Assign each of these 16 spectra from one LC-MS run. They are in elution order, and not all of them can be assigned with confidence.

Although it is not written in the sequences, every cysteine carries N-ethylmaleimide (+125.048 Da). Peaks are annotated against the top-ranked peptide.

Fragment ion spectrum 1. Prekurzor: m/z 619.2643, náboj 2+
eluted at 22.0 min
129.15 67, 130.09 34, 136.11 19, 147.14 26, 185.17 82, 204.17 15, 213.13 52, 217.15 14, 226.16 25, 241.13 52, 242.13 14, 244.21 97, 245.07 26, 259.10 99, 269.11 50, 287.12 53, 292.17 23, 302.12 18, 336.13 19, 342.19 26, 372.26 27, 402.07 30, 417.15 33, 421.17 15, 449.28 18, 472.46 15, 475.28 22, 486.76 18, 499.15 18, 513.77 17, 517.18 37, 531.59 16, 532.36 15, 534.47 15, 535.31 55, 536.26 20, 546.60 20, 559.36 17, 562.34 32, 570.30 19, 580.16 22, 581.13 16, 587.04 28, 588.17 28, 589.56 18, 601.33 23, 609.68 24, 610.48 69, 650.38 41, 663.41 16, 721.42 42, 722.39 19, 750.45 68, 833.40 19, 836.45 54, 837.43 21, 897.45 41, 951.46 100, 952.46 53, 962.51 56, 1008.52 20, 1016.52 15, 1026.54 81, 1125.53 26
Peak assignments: 147.14 y1 | 244.21 y2 | 372.26 y3 | 535.31 y4 | 650.38 y5 | 721.42 y6 | 836.45 y7 | 951.46 y8 | 287.12 b2 | 402.07 b3 | 517.18 b4 | 588.17 b5 | 129.15 y1-H2O | 226.16 y2-H2O | 269.11 b2-H2O | 499.15 b4-H2O | 259.10 a2 | 610.48 precursor-H2O++ | 136.11 Y immonium | 536.26 y4 isotope | 722.39 y6 isotope | 837.43 y7 isotope | 952.46 y8 isotope
Suggested sequence: [+42.0106]-DEDDADYKPK (65%)
Observed mass: 1236.514 Da

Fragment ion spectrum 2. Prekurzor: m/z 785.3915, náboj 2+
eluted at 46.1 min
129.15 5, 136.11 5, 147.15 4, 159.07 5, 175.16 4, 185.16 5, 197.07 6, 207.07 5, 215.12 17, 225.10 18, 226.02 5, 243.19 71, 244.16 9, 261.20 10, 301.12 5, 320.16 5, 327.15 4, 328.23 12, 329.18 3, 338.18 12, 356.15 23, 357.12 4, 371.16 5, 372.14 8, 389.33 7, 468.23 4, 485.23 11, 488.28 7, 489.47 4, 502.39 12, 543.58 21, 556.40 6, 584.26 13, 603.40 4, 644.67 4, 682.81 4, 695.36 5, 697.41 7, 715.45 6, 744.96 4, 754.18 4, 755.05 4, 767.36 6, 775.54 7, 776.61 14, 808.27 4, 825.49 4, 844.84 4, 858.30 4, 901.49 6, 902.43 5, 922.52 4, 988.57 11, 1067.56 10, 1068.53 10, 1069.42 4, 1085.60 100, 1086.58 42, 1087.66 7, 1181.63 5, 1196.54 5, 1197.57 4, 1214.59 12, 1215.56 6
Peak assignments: 147.15 y1 | 261.20 y2 | 389.33 y3 | 502.39 y4 | 715.45 y6 | 901.49 y8 | 988.57 y9 | 1085.60 y10 | 543.58 y10++ | 1214.59 y11 | 356.15 b3 | 485.23 b4 | 1181.63 b11 | 129.15 y1-H2O | 371.16 y3-H2O | 372.14 y3-NH3 | 697.41 y6-H2O | 1067.56 y10-H2O | 1196.54 y11-H2O | 225.10 b2-H2O | 338.18 b3-H2O | 215.12 a2 | 328.23 a3 | 243.19 b2 or y2-H2O | 776.61 precursor-H2O++ | 357.12 b3 isotope | 1086.58 y10 isotope | 1215.56 y11 isotope
Suggested sequence: [+42.0106]-EALEPSGENVIQNK (70%)
Observed mass: 1568.768 Da

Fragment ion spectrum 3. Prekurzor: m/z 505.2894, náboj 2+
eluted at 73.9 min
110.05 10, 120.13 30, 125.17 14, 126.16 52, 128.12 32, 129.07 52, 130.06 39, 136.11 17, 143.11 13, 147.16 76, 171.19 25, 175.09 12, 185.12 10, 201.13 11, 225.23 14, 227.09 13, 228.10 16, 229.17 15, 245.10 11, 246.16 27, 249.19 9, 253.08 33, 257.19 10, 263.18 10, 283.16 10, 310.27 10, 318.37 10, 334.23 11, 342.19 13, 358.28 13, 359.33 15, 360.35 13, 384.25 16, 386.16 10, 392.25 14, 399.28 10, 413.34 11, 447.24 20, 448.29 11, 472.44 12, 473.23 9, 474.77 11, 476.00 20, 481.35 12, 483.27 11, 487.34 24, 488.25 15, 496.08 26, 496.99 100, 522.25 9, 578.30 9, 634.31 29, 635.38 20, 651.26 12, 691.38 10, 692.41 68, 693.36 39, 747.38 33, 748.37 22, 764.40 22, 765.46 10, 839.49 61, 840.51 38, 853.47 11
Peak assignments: 147.16 y1 | 246.16 y2 | 359.33 y3 | 635.38 y5 | 692.41 y6 | 839.49 y7 | 171.19 b1 | 522.25 b4 | 651.26 b5 | 764.40 b6 | 129.07 y1-H2O | 358.28 b3-NH3 | 634.31 b5-NH3 | 747.38 b6-NH3 | 143.11 a1 | 318.37 y5++ or b2 | 120.13 F immonium | 693.36 y6 isotope | 765.46 b6 isotope | 840.51 y7 isotope
Suggested sequence: [+42.0106]-KFGFELVK (90%)
Modifications: acetylation on the N-terminus | Calculated monoisotopic mass: 1008.5644 Da | Mass error: -0.2 ppm | Observed mass: 1008.564 Da

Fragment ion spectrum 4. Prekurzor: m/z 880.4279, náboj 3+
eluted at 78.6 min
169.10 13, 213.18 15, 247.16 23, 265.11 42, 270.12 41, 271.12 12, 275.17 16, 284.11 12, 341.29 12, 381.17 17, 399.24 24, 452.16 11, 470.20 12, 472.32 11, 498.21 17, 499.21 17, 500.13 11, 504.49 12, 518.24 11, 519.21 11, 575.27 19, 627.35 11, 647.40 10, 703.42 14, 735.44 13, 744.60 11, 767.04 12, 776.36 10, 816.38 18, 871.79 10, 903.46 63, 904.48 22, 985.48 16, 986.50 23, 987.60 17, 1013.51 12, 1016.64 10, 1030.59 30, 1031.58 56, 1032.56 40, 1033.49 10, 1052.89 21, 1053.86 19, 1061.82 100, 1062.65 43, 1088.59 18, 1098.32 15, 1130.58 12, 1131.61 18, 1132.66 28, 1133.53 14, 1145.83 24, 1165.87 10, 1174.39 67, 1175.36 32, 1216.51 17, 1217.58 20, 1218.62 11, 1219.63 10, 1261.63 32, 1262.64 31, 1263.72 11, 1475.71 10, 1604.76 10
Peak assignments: 575.27 y5 | 703.42 y6 | 816.38 y7 | 903.46 y8 | 452.16 y8++ | 1016.64 y9 | 1130.58 y10 | 1217.58 y11 | 1475.71 y13 | 1061.82 y20++ | 1145.83 y22++ | 1174.39 y23++ | 518.24 b5 | 647.40 b13++ | 275.17 b2-H2O | 265.11 a2 | 904.48 y8 isotope | 1218.62 y11 isotope
Suggested sequence: [+42.0106]-SYGPAPGAGHVQEESNLSLQALESR (85%)
Modifications: acetylation on the N-terminus | Calculated monoisotopic mass: 2638.2623 Da | Mass error: -0.2 ppm | Protein: Aminoacyl tRNA synthase complex-interacting multifunctional protein 2 (AIMP2, Q13155) | Protein positions: 34-58 | Observed mass: 2638.262 Da

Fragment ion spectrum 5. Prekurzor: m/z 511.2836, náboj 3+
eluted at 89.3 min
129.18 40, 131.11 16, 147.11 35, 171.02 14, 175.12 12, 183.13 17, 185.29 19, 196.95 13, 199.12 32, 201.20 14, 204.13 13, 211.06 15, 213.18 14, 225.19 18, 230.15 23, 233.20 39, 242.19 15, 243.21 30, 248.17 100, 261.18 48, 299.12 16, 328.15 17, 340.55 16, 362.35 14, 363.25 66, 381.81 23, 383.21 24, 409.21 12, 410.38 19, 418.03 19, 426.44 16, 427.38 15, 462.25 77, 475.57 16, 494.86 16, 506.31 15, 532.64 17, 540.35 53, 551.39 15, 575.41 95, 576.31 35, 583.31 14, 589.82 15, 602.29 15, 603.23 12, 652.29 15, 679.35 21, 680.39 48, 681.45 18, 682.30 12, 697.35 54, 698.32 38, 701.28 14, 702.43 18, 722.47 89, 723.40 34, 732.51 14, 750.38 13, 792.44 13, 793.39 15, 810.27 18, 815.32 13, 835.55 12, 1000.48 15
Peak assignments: 147.11 y1 | 248.17 y2 | 363.25 y3 | 462.25 y4 | 575.41 y5 | 722.47 y6 | 835.55 y7 | 475.57 y8++ | 583.31 b5 | 697.35 b6 | 129.18 y1-H2O | 230.15 y2-H2O | 792.44 b7-H2O | 243.21 a2 | 576.31 y5 isotope | 723.40 y6 isotope
Suggested sequence: [+42.0106]-DLKPSNIFLVDTK (85%)
Modifications: acetylation on the N-terminus | Calculated monoisotopic mass: 1530.8294 Da | Mass error: -0.3 ppm | Protein: Interferon-induced, double-stranded RNA-activated protein kinase (EIF2AK2, P19525) | Protein positions: 414-426 | Observed mass: 1530.829 Da

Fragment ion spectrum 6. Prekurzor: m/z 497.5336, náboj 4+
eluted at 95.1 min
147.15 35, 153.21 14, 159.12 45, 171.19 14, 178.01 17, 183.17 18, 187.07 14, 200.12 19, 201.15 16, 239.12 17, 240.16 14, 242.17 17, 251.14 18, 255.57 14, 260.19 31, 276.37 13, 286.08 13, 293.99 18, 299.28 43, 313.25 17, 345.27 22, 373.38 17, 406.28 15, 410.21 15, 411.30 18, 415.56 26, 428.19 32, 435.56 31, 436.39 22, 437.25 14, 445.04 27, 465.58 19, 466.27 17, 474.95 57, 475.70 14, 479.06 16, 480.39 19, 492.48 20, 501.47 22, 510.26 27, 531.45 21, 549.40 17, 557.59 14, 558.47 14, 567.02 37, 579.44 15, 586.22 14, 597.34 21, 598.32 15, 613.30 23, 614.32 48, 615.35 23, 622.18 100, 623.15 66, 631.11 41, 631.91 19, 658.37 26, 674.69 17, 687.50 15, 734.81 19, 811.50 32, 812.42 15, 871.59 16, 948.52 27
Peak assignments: 147.15 y1 | 260.19 y2 | 373.38 y3 | 510.26 y4 | 811.50 y7 | 406.28 y7++ | 948.52 y8 | 474.95 y8++ | 531.45 y9++ | 567.02 y10++ | 631.11 y11++ | 687.50 y12++ | 171.19 b1 | 299.28 b2 | 428.19 b3 | 614.32 b4 | 242.17 y2-H2O | 410.21 b3-H2O | 159.12 W immonium | 615.35 b4 isotope | 812.42 y7 isotope
Suggested sequence: [+42.0106]-KQEWIQAIHSTIHLLK (85%)
Modifications: acetylation on the N-terminus | Calculated monoisotopic mass: 1986.1051 Da | Mass error: +0.1 ppm | Protein: Switch-associated protein 70 (SWAP70, Q9UH65) | Protein positions: 294-309 | Observed mass: 1986.105 Da

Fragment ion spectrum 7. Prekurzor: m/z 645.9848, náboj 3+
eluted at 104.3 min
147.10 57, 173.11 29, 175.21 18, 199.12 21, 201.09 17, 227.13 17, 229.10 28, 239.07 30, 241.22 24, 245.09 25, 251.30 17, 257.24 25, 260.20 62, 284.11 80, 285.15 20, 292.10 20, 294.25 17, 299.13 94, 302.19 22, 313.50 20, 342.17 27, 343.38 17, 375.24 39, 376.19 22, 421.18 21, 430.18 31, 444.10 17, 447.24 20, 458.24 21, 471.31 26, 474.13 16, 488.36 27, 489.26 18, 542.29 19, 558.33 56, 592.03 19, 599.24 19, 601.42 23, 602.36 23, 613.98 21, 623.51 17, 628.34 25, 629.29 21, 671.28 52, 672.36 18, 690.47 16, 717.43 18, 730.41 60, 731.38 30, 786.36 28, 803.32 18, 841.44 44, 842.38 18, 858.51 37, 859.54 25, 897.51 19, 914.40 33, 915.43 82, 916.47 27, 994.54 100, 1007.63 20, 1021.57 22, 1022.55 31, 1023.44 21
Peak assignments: 147.10 y1 | 260.20 y2 | 375.24 y3 | 488.36 y4 | 601.42 y5 | 730.41 y6 | 858.51 y7 | 1021.57 y8 | 302.19 b2 | 430.18 b3 | 558.33 b4 | 671.28 b5 | 786.36 b6 | 915.43 b7 | 458.24 b7++ | 471.31 y4-NH3 | 284.11 b2-H2O | 672.36 b5 isotope | 731.38 y6 isotope | 859.54 y7 isotope | 916.47 b7 isotope
Suggested sequence: [+42.0106]-MQQQLDEYQELLDIK (75%)
Observed mass: 1934.933 Da

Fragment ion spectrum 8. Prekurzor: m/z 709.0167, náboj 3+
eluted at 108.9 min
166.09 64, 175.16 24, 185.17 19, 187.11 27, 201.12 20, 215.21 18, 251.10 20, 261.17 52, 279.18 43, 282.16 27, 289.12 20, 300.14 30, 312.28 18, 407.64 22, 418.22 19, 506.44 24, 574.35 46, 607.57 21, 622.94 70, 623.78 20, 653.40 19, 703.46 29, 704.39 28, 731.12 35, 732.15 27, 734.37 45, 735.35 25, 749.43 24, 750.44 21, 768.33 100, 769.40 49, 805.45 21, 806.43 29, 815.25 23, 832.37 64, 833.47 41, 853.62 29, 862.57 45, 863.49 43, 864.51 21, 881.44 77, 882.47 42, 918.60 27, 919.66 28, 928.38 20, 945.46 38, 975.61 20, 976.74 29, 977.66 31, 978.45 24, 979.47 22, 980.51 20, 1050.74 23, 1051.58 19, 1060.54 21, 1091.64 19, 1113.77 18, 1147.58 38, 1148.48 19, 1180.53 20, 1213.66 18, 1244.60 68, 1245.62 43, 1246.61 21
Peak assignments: 175.16 y1 | 312.28 y2 | 574.35 y4 | 832.37 y6 | 945.46 y7 | 1060.54 y8 | 1147.58 y9 | 1244.60 y10 | 622.94 y10++ | 279.18 b2 | 653.40 b5 | 768.33 b6 | 881.44 b7 | 1180.53 b10 | 261.17 b2-H2O | 251.10 a2 | 769.40 b6 isotope | 833.47 y6 isotope | 882.47 b7 isotope | 1148.48 y9 isotope | 1245.62 y10 isotope
Suggested sequence: [+42.0106]-HVINFDLPSDIEEYVHR (60%)
Observed mass: 2124.028 Da

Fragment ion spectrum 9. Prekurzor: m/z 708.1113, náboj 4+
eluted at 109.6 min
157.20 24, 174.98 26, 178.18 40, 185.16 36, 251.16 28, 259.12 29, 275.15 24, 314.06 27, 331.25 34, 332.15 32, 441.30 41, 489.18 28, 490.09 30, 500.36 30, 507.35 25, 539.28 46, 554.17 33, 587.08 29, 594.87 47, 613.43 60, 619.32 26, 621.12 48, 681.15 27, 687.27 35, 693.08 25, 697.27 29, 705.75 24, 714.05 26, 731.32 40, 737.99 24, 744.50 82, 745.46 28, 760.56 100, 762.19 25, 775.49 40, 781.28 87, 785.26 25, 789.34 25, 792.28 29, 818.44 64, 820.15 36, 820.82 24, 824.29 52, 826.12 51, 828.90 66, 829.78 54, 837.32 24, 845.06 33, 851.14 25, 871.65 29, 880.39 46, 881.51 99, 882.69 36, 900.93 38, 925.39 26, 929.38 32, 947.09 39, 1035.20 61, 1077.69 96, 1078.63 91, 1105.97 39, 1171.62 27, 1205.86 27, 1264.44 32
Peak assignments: 500.36 y4 | 251.16 y4++ | 613.43 y5 | 744.50 y6 | 881.51 y7 | 441.30 y7++ | 1077.69 y9 | 1205.86 y10 | 760.56 y13++ | 507.35 y13+++ | 828.90 y14++ | 587.08 y15+++ | 714.05 y18+++ | 1105.97 y19++ | 1171.62 b9 | 157.20 y1-H2O | 745.46 y6 isotope | 882.69 y7 isotope
Suggested sequence: ICEM[+15.9949]AAYFTHSNLQPVHMILVLR isolated at M+2 (98%)
Modifications: oxidation on M4 | Calculated monoisotopic mass: 2826.4019 Da | Observed mass: 2828.416 Da (M+2 peak)

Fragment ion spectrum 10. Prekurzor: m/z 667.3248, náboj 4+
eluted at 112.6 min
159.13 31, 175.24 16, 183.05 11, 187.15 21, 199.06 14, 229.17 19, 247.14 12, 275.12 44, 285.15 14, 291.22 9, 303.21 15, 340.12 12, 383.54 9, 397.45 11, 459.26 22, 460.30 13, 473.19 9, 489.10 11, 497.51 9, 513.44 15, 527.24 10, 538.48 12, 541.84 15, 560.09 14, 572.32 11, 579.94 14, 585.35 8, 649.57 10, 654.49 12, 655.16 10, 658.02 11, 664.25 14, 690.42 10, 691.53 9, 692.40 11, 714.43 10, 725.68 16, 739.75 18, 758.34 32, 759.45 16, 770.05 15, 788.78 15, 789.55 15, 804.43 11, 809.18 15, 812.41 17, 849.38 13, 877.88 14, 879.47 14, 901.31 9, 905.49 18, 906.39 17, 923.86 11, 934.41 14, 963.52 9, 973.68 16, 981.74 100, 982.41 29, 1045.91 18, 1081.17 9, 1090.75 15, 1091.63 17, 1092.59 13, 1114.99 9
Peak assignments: 175.24 y1 | 459.26 y4 | 572.32 y5 | 758.34 y6 | 905.49 y7 | 1091.63 y8 | 981.74 y15++ | 303.21 b2 | 285.15 b2-H2O | 275.12 a2 | 159.13 W immonium | 759.45 y6 isotope | 1092.59 y8 isotope
Suggested sequence: [+42.0106]-IFGESEPEIHEQHWFWIGLNR (85%)
Modifications: acetylation on the N-terminus | Calculated monoisotopic mass: 2665.2714 Da | Mass error: -0.5 ppm | Protein: C-type mannose receptor 2 (MRC2, Q9UBG0) | Protein positions: 730-750 | Observed mass: 2665.270 Da

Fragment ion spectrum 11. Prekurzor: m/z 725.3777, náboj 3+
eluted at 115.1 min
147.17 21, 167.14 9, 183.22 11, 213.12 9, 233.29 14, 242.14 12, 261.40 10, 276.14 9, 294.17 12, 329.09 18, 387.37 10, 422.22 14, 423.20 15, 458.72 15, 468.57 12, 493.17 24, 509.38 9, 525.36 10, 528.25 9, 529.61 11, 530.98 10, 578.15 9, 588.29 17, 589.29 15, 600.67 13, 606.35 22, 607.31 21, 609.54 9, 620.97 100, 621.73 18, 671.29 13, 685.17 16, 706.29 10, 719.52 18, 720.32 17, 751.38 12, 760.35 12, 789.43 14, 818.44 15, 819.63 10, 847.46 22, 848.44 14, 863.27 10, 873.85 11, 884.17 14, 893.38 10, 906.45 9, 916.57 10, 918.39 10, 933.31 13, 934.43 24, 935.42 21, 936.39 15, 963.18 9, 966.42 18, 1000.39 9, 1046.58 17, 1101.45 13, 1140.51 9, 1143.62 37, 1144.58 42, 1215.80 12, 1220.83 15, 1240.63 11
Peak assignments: 147.17 y1 | 294.17 y2 | 818.44 y6 | 1046.58 y8 | 1143.62 y9 | 1240.63 y10 | 620.97 y10++ | 422.22 b3 | 606.35 b5 | 847.46 b7 | 760.35 b13++ | 916.57 b8-H2O | 751.38 b13-H2O++ | 848.44 b7 isotope
Suggested sequence: [+42.0106]-IHEAIIQSPPIDYFDVFK (85%)
Modifications: acetylation on the N-terminus | Calculated monoisotopic mass: 2173.1096 Da | Mass error: +0.8 ppm | Protein: Damage-control phosphatase ARMT1 (ARMT1, Q9H993) | Protein positions: 124-141 | Observed mass: 2173.111 Da

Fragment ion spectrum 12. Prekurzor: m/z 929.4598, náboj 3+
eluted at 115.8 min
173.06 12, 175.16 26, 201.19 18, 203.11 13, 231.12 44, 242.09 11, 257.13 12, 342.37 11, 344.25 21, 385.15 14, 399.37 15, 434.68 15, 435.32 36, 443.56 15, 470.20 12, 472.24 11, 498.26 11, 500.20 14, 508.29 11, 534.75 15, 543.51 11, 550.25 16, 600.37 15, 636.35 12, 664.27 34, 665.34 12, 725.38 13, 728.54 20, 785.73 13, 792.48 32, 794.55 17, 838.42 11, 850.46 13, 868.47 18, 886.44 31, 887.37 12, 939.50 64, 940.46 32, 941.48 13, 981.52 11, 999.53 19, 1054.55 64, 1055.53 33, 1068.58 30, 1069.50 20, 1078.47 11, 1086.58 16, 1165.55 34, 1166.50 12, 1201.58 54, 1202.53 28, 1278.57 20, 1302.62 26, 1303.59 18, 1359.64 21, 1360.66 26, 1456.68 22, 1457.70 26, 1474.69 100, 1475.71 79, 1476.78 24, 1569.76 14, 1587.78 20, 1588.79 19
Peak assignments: 175.16 y1 | 435.32 y3 | 550.25 y4 | 664.27 y5 | 792.48 y6 | 939.50 y7 | 470.20 y7++ | 1054.55 y8 | 1201.58 y9 | 1302.62 y10 | 1359.64 y11 | 1474.69 y12 | 1587.78 y13 | 794.55 y13++ | 1278.57 y22++ | 231.12 b2 | 344.25 b3 | 472.24 b4 | 600.37 b5 | 728.54 b6 | 886.44 b8 | 999.53 b9 | 1086.58 b10 | 1456.68 y12-H2O | 1457.70 y12-NH3 | 1569.76 y13-H2O | 868.47 b8-H2O | 981.52 b9-H2O | 1068.58 b10-H2O | 203.11 a2 | 665.34 y5 isotope | 887.37 b8 isotope | 940.46 y7 isotope | 1055.53 y8 isotope | 1202.53 y9 isotope | 1303.59 y10 isotope | 1475.71 y12 isotope | 1588.79 y13 isotope
Suggested sequence: TEIQQQSALSLLN[+0.9840]GTFDFQNDFLR (90%)
Modifications: deamidation on N13 | Calculated monoisotopic mass: 2785.3559 Da | Mass error: +0.6 ppm | Observed mass: 2785.358 Da

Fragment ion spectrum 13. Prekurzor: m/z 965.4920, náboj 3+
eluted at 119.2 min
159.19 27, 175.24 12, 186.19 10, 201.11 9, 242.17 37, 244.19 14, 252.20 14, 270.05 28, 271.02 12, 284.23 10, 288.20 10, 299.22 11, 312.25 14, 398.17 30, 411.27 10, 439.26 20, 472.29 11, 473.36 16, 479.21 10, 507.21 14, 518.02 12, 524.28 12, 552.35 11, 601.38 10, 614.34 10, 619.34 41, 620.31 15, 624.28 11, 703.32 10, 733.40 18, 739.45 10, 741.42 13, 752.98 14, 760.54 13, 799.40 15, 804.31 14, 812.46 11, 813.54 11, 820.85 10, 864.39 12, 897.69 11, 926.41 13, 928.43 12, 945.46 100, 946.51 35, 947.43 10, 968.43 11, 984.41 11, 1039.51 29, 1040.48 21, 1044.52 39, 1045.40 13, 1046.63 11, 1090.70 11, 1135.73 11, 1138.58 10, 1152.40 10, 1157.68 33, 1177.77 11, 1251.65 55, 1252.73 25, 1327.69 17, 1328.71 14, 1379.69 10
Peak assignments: 619.34 y5 | 733.40 y6 | 945.46 y8 | 473.36 y8++ | 1044.52 y9 | 1157.68 y10 | 1327.69 y12 | 270.05 b2 | 398.17 b3 | 741.42 b6 | 926.41 b8 | 1039.51 b9 | 1138.58 b20++ | 244.19 y2-H2O | 252.20 b2-H2O | 479.21 b4-H2O | 242.17 a2 | 812.46 b7 or y14-H2O++ | 928.43 y8-NH3 or y16++ | 159.19 W immonium | 620.31 y5 isotope | 946.51 y8 isotope | 1040.48 b9 isotope | 1045.40 y9 isotope | 1328.71 y12 isotope
Suggested sequence: [+42.0106]-NIQVDEANLLTWQGLIVPDNPPYDK (70%)
Observed mass: 2893.454 Da

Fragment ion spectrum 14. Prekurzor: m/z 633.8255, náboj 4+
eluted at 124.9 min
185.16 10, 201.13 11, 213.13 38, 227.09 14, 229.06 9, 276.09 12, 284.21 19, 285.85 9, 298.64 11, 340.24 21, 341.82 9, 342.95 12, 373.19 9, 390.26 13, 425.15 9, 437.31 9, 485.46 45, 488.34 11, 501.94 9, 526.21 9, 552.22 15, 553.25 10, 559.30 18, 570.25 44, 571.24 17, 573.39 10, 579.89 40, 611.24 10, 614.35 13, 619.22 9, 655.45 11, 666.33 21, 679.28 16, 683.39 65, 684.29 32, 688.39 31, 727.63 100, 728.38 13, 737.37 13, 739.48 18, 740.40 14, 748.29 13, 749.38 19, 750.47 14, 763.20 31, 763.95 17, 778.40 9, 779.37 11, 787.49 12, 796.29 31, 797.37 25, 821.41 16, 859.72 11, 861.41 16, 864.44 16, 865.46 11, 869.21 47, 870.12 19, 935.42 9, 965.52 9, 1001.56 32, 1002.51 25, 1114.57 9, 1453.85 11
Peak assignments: 276.09 y2 | 390.26 y3 | 749.38 y6 | 864.44 y7 | 1001.56 y8 | 1114.57 y9 | 614.35 y10++ | 679.28 y11++ | 1453.85 y12 | 727.63 y12++ | 485.46 y12+++ | 763.20 y13++ | 869.21 y15++ | 570.25 b4 | 285.85 b4++ | 683.39 b5 | 373.19 y3-NH3 | 552.22 b4-H2O | 666.33 b5-NH3 | 778.40 b6-H2O | 779.37 b6-NH3 | 579.89 y15+++ or b10-H2O++ | 796.29 b20+++ or b6 | 571.24 b4 isotope | 684.29 b5 isotope | 865.46 y7 isotope | 1002.51 y8 isotope
Suggested sequence: [+42.0106]-NFEHLIPDAPELIHDFLVNEK (80%)
Observed mass: 2531.273 Da

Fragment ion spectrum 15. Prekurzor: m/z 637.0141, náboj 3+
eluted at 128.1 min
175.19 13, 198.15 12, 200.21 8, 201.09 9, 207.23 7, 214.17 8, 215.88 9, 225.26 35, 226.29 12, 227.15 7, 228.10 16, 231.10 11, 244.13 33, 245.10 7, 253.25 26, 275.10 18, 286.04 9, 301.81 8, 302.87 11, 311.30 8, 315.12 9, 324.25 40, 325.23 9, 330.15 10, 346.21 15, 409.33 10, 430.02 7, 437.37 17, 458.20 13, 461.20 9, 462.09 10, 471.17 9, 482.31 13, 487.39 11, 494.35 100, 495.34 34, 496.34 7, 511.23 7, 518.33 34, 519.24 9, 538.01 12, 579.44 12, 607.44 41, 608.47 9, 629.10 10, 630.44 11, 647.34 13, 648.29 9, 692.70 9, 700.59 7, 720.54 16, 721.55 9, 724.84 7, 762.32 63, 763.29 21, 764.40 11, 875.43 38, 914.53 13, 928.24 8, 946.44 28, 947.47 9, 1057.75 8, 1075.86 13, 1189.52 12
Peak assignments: 275.10 y2 | 346.21 y3 | 461.20 y4 | 231.10 y4++ | 518.33 y5 | 647.34 y6 | 762.32 y7 | 875.43 y8 | 946.44 y9 | 1189.52 y11 | 253.25 b2 | 324.25 b3 | 437.37 b4 | 494.35 b5 | 607.44 b6 | 720.54 b7 | 482.31 b9++ | 724.84 b14++ | 225.26 a2 | 409.33 a4 | 579.44 a6 | 495.34 b5 isotope | 519.24 y5 isotope | 608.47 b6 isotope | 721.55 b7 isotope | 763.29 y7 isotope | 947.47 y9 isotope
Suggested sequence: [+26.0157]-ILAIGLINEALDEGDAQK (90%)
Modifications: an acetaldehyde adduct on the N-terminus | Calculated monoisotopic mass: 1908.0204 Da | Mass error: +0.0 ppm | Observed mass: 1908.020 Da

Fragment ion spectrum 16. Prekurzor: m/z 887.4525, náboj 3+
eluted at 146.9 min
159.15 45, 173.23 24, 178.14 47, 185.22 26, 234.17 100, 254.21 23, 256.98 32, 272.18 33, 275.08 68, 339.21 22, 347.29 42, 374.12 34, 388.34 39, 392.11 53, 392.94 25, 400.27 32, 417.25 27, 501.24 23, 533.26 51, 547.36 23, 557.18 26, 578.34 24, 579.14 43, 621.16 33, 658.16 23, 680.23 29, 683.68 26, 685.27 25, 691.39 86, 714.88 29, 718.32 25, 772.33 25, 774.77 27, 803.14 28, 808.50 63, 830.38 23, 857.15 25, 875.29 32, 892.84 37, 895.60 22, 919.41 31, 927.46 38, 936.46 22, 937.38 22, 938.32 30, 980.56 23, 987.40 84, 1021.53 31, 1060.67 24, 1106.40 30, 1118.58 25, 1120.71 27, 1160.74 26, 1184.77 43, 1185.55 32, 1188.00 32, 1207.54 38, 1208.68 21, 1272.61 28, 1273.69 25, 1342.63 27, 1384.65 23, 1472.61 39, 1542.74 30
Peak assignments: 234.17 y2 | 347.29 y3 | 533.26 y4 | 680.23 y5 | 808.50 y6 | 936.46 y7 | 1384.65 y11 | 1542.74 y13 | 772.33 y13++ | 392.11 b3 | 578.34 b4 | 691.39 b5 | 1118.58 b10 | 927.46 b17++ | 275.08 b2-H2O | 374.12 b3-H2O | 178.14 a1 | 1184.77 y9 or y21++ | 159.15 W immonium
Suggested sequence: [+42.0106]-YSVWIGGSILASLSTFQQM[+15.9949]WISK (85%)
Modifications: acetylation on the N-terminus and oxidation on M19 | Calculated monoisotopic mass: 2659.3356 Da | Mass error: +0.0 ppm | Observed mass: 2659.336 Da

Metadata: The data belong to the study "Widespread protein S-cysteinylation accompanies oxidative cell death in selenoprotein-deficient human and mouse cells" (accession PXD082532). Species listed for the study: Homo sapiens and Mus musculus. The protease here was trypsin. Mass spectrometer: Orbitrap Fusion Lumos. Fragmentation method: HCD. Low-resolution MS/MS; allow 0.5 m/z on fragment masses.